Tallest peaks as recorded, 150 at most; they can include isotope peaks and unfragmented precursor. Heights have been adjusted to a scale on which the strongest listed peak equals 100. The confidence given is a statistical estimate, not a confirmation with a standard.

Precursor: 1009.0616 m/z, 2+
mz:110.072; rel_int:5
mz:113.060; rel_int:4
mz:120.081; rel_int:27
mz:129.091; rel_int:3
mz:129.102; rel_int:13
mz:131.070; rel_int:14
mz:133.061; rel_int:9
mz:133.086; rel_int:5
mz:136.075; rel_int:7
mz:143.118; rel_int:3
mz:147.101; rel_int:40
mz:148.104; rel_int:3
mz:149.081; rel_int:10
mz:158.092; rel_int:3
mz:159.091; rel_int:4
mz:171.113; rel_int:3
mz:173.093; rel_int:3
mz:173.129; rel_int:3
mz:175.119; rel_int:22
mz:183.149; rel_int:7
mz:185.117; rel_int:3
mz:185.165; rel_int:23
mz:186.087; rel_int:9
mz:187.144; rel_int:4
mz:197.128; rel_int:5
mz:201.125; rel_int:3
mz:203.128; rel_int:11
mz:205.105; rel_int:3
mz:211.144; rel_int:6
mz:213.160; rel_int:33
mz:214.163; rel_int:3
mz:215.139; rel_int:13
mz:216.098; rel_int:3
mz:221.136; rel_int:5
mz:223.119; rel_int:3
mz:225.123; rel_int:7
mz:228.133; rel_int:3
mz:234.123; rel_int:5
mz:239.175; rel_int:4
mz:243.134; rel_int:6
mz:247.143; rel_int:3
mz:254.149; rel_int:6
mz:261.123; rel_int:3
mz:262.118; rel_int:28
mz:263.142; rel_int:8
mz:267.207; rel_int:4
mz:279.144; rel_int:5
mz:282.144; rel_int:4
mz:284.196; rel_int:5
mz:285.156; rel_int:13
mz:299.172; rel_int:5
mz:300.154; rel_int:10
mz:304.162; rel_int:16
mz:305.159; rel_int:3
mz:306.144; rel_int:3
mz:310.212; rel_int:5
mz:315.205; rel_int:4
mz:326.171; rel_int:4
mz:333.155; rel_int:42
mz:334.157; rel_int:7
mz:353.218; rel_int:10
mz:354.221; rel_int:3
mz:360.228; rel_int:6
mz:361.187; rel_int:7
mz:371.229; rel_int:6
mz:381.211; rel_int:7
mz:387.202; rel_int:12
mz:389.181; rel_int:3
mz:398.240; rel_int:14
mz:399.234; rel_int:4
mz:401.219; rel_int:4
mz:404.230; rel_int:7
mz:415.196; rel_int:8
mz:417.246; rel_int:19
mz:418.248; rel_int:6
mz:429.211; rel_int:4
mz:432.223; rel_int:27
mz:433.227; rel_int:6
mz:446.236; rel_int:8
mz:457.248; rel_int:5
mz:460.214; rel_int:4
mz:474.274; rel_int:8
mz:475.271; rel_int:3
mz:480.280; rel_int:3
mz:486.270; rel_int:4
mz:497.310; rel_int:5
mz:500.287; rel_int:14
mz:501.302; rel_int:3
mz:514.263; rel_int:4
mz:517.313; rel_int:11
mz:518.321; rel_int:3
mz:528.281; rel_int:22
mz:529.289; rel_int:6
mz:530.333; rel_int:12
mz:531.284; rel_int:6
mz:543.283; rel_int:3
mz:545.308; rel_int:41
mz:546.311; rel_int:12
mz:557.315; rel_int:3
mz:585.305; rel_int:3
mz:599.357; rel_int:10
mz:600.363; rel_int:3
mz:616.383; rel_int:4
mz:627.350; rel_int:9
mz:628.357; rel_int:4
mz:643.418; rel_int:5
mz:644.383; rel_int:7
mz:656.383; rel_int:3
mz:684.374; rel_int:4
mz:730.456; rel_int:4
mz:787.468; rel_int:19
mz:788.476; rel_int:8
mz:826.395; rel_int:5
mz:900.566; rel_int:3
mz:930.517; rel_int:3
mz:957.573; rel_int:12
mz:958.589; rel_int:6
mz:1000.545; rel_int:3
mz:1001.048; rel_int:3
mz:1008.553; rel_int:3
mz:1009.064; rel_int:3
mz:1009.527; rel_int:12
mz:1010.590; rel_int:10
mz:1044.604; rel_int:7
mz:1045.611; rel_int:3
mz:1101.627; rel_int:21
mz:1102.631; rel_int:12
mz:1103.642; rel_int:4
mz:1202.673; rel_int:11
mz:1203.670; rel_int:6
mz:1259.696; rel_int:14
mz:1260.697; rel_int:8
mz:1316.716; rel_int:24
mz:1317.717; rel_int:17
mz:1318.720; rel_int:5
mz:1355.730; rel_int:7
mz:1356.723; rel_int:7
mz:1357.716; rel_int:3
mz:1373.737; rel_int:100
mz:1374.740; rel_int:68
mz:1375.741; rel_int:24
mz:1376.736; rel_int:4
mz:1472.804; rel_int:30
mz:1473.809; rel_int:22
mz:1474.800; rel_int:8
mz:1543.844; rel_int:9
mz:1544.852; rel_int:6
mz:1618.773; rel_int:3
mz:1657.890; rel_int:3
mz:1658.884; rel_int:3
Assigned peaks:
* 175.119 = y1+
* 304.162 = y2+
* 417.246 = y3+
* 530.333 = y4+
* 643.418 = y5+
* 787.468 = y7+
* 957.573 = y9+
* 1044.604 = y10+
* 1101.627 = y11+
* 1202.673 = y12+
* 1259.696 = y13+
* 1316.716 = y14+
* 1373.737 = y15+
* 1472.804 = y16+
* 1543.844 = y17+
* 1657.890 = y18+
* 213.160 = b2+
* 360.228 = b3+
* 474.274 = b4+
* 545.308 = b5+
* 644.383 = b6+
* 158.092 = y1-NH3+
* 399.234 = y3-H2O+
* 1355.730 = y15-H2O+
* 1356.723 = y15-NH3+
* 457.248 = b4-NH3+
* 528.281 = b5-NH3+
* 627.350 = b6-NH3+
* 684.374 = b7-NH3+
* 185.165 = a2+
* 517.313 = a5+
* 616.383 = a6+
* 1000.545 = p-NH3++
* 1009.064 = p++
* 143.118 = int. AV-CO
* 171.113 = int. AV
* 173.129 = int. SL-CO
* 186.087 = int. NA
* 201.125 = int. SL
* 215.139 = int. LE-CO
* 216.098 = int. GGT
* 225.123 = int. LE-H2O
* 228.133 = int. AVG
* 234.123 = int. FN-CO
* 243.134 = int. LE
* 247.143 = int. VF
* 262.118 = int. FN
* 285.156 = int. NAV
* 333.155 = int. FNA
* 361.187 = int. VFN
* 371.229 = int. LGSL
* 432.223 = int. VFNA
* 120.081 = immonium F
* 214.163 = b2+ 13C
* 334.157 = int. FNA 13C
* 418.248 = y3+ 13C
* 433.227 = int. VFNA 13C
* 518.321 = a5+ 13C
* 529.289 = b5-NH3+ 13C
* 546.311 = b5+ 13C
* 628.357 = b6-NH3+ 13C
* 788.476 = y7+ 13C
* 1001.048 = p-NH3++ 13C
* 1045.611 = y10+ 13C
* 1102.631 = y11+ 13C
* 1103.642 = y11+ 13C2
* 1203.670 = y12+ 13C
* 1260.697 = y13+ 13C
* 1317.717 = y14+ 13C
* 1318.720 = y14+ 13C2
* 1357.716 = y15-NH3+ 13C
* 1374.740 = y15+ 13C
* 1375.741 = y15+ 13C2
* 1376.736 = y15+ 13C3
* 1473.809 = y16+ 13C
* 1474.800 = y16+ 13C2
* 1544.852 = y17+ 13C
* 1658.884 = y18+ 13C
Suggested sequence: LVFNAVGGGTGSGLGSLLLER
Certainty: 99%
Mods: none
Elemental formula: C89H149N25O28
Monoisotopic mass: 2016.1004 Da
Explained intensity: 69%
Backbone bonds with an ion: 17 of 20
Measured neutral mass: 2016.109 Da
Specificity: one end was not made by the enzyme
Order taken from the database: L1-V2, G13-L14, G15-S16

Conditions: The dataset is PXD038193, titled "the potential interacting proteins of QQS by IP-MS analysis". Sample species: Arabidopsis thaliana. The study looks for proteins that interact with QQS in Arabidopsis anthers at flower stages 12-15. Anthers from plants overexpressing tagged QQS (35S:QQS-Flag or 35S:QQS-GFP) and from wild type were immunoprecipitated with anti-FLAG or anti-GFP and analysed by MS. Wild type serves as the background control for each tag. Sample details: material: anthers; time: flower stage 12-15; genotype: wild type; extract: anti-FLAG immunoprecipitation. The proteins had been digested by trypsin. The spectra come from LTQ, and fragmentation was by HCD.